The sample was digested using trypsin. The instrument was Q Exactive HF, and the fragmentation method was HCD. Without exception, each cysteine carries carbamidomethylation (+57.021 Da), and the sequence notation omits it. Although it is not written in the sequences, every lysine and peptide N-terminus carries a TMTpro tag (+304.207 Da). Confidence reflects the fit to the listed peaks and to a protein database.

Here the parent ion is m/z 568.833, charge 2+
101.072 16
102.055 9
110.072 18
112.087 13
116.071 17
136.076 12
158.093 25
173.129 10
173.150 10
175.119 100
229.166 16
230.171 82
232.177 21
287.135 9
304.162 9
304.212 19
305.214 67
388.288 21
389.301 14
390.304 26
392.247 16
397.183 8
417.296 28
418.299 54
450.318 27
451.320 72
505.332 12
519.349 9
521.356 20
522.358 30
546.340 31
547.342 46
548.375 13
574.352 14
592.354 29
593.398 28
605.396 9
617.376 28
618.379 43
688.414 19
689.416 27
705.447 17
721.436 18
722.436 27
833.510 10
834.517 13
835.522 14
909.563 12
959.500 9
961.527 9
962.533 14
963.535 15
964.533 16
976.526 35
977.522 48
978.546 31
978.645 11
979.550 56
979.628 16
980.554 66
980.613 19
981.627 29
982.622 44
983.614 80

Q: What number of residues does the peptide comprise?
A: 7 residues in total.

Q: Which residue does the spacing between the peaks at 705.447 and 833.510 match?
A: The residue matching the gap of 128.063 is glutamine (Q), residue mass 128.059.

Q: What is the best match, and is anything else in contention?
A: SLSLQER
Probability: 99%
Also possible: n/a

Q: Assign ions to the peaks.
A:
101.072	imm Q
102.055	imm E
112.087	imm R-17
158.093	y_1-17
175.119	y_1
287.135	y_2-17
304.162	y_2
305.214	intact tag
392.247	b_1
505.332	b_2
574.352	b_3-18
705.447	b_4
833.510	b_5

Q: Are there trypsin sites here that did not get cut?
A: Count: 0.